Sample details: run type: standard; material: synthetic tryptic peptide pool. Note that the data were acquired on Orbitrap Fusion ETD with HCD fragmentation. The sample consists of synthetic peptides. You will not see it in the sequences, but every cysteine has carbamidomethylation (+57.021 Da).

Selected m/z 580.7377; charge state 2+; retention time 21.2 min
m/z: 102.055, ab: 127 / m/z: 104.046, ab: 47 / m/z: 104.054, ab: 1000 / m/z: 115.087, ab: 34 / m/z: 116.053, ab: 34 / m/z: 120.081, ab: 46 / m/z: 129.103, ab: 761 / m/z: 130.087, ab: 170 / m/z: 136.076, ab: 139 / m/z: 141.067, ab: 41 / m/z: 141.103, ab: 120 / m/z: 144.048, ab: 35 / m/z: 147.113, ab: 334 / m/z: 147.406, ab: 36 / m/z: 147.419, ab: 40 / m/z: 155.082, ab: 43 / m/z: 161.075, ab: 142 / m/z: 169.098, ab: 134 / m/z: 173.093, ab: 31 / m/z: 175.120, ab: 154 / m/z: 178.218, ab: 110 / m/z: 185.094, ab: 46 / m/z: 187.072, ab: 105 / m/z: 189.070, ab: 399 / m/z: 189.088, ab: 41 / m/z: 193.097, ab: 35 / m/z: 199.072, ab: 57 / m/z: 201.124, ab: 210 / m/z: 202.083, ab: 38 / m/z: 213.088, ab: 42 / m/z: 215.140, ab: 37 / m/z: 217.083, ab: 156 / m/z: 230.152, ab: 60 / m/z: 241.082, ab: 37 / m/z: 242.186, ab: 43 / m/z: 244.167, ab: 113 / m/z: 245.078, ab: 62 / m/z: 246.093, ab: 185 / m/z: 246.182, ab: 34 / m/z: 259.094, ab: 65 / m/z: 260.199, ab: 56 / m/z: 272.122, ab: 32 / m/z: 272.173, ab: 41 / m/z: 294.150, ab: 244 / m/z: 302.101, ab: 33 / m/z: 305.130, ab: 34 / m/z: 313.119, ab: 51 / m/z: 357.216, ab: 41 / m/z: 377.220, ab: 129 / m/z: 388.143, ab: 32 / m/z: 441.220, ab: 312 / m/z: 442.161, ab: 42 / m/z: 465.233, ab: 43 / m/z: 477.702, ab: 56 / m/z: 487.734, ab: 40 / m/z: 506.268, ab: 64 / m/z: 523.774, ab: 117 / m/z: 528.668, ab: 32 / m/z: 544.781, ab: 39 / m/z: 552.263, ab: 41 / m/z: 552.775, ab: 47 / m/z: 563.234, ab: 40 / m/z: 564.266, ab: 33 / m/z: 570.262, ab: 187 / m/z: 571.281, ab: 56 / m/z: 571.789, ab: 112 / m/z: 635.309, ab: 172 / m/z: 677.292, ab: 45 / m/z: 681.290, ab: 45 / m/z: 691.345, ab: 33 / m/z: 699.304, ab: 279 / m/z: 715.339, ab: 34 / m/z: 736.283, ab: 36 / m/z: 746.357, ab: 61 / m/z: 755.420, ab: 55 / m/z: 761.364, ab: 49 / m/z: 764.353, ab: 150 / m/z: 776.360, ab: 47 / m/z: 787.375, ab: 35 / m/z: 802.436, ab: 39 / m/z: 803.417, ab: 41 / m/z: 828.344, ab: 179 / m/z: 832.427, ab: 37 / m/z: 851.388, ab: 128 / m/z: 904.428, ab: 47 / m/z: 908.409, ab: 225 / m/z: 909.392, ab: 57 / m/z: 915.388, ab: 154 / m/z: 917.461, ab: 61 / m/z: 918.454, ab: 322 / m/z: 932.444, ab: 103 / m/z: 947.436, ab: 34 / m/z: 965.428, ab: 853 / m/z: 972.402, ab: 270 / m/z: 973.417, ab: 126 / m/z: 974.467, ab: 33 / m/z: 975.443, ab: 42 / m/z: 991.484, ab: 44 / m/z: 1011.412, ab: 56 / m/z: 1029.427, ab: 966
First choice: MGGSEEEFM[Oxidation]K [99%]
PTMs: oxidation on M9
Elemental formula: C47H73N11O19S2
Calculated monoisotopic mass: 1159.4526 Da
Bond coverage: 9 of 9
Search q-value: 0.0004
Neutral mass: 1159.461 Da
Peptide ends: one end was not made by the enzyme
Order taken from the database: none
Fragment annotation:
  102.055 imm(E)
  104.054 imm(M)
  120.081 imm(F)
  129.103 y1-H2O+
  130.087 y1-NH3+
  147.113 y1+
  161.075 a2+
  189.070 b2+
  189.088 internal SE-CO
  199.072 internal SE-H2O
  202.083 internal GGS
  217.083 internal SE
  230.152 y2-CH4SO+
  241.082 internal EE-H2O
  246.093 b3+
  259.094 internal EE
  294.150 y2+
  377.220 y3-CH4SO+
  388.143 internal EEE
  441.220 y3+
  477.702 y8-H2O++
  506.268 y4-CH4SO+
  570.262 y4+
  635.309 y5-CH4SO+
  681.290 y5-H2O+
  699.304 y5+
  764.353 y6-CH4SO+
  828.344 y6+
  851.388 y7-CH4SO+
  908.409 y8-CH4SO+
  915.388 y7+
  965.428 y9-CH4SO+
  972.402 y8+
  973.417 y8+ M+1
  1011.412 y9-H2O+
  1029.427 y9+